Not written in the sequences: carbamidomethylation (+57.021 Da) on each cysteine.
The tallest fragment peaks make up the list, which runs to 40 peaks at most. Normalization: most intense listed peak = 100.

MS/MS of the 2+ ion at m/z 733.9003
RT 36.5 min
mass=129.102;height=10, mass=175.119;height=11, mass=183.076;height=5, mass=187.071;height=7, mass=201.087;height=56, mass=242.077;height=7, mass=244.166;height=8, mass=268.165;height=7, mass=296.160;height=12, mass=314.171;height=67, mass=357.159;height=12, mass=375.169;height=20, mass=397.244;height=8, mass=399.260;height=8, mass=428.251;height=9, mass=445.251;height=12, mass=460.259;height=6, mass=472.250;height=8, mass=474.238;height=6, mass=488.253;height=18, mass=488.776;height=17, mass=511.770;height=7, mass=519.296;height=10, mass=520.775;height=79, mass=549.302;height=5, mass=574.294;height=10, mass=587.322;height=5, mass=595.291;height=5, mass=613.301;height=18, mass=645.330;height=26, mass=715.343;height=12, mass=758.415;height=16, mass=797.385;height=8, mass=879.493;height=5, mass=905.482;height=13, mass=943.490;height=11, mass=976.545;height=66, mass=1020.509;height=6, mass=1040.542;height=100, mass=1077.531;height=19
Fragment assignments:
- 244.166: y_2
- 428.251: y_4
- 943.490: y_9
- 472.250: y_9^2
- 1040.542: y_10
- 520.775: y_10^2
- 201.087: b_2
- 314.171: b_3
- 129.102: y_1-H2O
- 879.493: y_9-CH4SO
- 976.545: y_10-CH4SO
- 488.776: y_10-CH4SO^2
- 511.770: y_10-H2O^2
- 183.076: b_2-H2O
- 296.160: b_3-H2O
- 613.301: internal-PPAM[Oxidation]TV
What it could be:
  EALIPPAM[Oxidation]TVPSPK (prob. 0.90)
Modifications: oxidation on M8
Elemental formula: C66H111N15O20S
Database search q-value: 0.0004
Taxon: Homo sapiens
Neutral mass: 1465.786 Da
Order taken from the database: E1-A2, P6-V10, P11-S12, P13-K14

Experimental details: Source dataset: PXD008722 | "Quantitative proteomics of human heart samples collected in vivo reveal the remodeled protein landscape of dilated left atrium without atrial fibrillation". Biological source: Homo sapiens. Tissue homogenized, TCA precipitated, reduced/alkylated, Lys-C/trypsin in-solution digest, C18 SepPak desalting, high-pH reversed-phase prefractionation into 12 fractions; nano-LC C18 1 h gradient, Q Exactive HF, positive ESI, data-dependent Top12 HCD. Sample details: material: right atrium biopsy; clinical group: mitral valve regurgitation; fraction: 9. The protein sample was treated with trypsin for digestion. Spectra were acquired by HCD fragmentation.